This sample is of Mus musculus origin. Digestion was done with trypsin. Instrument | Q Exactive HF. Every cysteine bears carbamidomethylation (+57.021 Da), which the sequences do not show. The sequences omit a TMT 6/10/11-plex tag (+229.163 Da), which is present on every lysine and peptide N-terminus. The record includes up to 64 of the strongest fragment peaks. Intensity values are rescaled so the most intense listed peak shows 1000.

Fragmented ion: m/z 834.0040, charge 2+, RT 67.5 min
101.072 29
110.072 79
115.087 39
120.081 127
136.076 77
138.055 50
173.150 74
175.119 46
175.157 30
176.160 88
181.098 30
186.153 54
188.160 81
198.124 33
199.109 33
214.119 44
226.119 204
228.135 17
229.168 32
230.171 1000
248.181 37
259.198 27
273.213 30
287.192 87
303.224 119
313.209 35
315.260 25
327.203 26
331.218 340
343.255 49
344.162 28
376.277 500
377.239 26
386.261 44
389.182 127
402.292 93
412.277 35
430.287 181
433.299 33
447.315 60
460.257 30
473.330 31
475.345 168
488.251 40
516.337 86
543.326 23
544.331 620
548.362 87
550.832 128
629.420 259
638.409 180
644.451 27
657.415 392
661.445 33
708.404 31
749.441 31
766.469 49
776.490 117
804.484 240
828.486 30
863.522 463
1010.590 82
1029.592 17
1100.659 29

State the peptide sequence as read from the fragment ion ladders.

From precursor m/z 834.0040 and charge 2+, the neutral mass comes to 1665.993 Da.

The y-ion series, read from the C-terminus, with a start of 19.018 (water plus a proton):
y1 376.277: +357.259 = K(+229.16)
y2 475.345: +99.068 = V
y3 638.409: +163.064 = Y
y4 766.469: +128.060 = Q
y5 863.522: +97.053 = P
y6 1010.590: +147.068 = F
Whole peptide (MH+) minus the last y ion: 656.41 = an unassigned stretch

b series, N-terminal end first, starting from the mass of a proton (1.007):
b1 331.218: +330.211 = T with the terminal +229.16
b2 430.287: +99.069 = V
b3 544.331: +114.044 = N
b4 657.415: +113.084 = L/I
b5 804.484: +147.069 = F
b7 1029.592: +225.108 = a gap (could be P + Q, in either order)
Last b -> MH+ - H2O (whole peptide): 619.40 = an unassigned stretch

This spectrum was matched to TVNLFPQYVK, which has a computed mass of 1665.986 Da. These steps cannot tell L from I.

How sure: firm
Identified fragments:
376.277: y1
475.345: y2
638.409: y3
766.469: y4
863.522: y5
1010.590: y6
331.218: b1
430.287: b2
544.331: b3
657.415: b4
804.484: b5
1029.592: b7
749.441: y4-NH3
412.277: b2-H2O
303.224: a1
402.292: a2
516.337: a3
629.420: a4
776.490: a5
198.124: PQ-CO internal
214.119: VN internal
226.119: PQ internal
228.135: NL internal
327.203: VNL internal
389.182: PQY internal
488.251: PQYV internal
101.072: imm(Q)
120.081: imm(F)
136.076: imm(Y)
230.171: tag ion